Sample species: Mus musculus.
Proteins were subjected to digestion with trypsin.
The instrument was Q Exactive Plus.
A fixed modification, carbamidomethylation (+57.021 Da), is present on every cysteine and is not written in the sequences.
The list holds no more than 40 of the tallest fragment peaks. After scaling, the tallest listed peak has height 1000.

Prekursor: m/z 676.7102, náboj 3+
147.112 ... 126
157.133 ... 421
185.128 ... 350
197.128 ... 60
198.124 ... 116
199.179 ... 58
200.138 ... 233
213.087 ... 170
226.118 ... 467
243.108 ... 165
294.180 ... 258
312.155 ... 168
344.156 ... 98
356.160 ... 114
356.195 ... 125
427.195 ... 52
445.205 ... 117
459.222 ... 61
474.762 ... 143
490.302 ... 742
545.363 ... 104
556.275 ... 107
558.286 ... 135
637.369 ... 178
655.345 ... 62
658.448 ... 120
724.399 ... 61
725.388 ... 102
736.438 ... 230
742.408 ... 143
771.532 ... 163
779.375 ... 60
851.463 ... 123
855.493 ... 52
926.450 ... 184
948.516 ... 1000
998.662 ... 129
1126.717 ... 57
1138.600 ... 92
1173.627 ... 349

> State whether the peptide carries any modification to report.
No, there is none to report.

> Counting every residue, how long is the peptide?
Its length is 18 residues.

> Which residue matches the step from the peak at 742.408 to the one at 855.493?
Peak-to-peak difference 113.085; matches leucine or isoleucine (L/I), residue mass 113.084.

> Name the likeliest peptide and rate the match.
ALLTTNQLPQPDVFPVFK (confident)

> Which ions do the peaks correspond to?
y8 948.516
y4 490.302
int. PQ 226.118
a2 157.133
b2 185.128
y10 1173.627
y2 294.180
y6 736.438
y5 637.369
int. PD 213.087
int. PDV 312.155
int. NQ 243.108
b7 742.408
y8++ 474.762
y1 147.112
y7 851.463
int. TTNQ 445.205
int. PQ-CO 198.124
int. PDVFP 556.275
b7-NH3 725.388
int. TNQ 344.156
int. PDVFPV 655.345
b7-H2O 724.399
int. PDVF 459.222
y3++ 197.128
b8 855.493
Probably co-isolated: NLQNLLILTAIK, charge 2, m/z 677.43; its peaks: y5 545.363, y6 658.448, y7 771.532, y9 998.662, y10 1126.717